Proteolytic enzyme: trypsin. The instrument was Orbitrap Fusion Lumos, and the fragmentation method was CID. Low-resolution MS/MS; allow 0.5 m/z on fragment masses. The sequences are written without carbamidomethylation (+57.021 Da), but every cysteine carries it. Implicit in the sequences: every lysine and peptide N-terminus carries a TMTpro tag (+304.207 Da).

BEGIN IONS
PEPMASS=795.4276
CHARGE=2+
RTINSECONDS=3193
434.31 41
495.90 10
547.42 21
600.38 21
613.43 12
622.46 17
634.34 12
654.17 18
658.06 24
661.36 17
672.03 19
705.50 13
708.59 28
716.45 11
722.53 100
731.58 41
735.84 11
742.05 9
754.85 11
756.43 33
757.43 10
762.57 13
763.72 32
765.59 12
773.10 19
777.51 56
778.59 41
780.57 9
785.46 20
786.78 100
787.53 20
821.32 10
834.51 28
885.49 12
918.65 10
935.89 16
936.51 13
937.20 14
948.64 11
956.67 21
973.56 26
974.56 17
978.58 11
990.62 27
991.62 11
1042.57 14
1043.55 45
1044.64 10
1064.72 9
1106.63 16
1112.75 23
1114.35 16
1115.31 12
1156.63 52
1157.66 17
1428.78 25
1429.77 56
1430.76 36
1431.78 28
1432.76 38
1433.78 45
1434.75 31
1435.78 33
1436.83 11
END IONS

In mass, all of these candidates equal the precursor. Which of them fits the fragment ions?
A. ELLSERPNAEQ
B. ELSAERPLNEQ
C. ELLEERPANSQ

Chosen: B (ELSAERPLNEQ). Matched b and y ions stand at 7 for A, 15 for B and 7 for C.

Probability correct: 99%
Peak identities: 786.78 -> prec-18(2+), 722.53 -> b10(2+), 1156.63 -> y10, 1043.55 -> y9, 434.31 -> b1, 756.43 -> y6, 834.51 -> b5, 990.62 -> b6, 973.56 -> b6-17, 658.06 -> b9(2+), 600.38 -> y5, 956.67 -> y8, 547.42 -> b2, 1157.66 -> y10 iso1, 974.56 -> b6-17 iso1, 705.50 -> b4, 885.49 -> y7, 634.34 -> b3, 991.62 -> b6 iso1, 757.43 -> y6 iso1, 1044.64 -> y9 iso1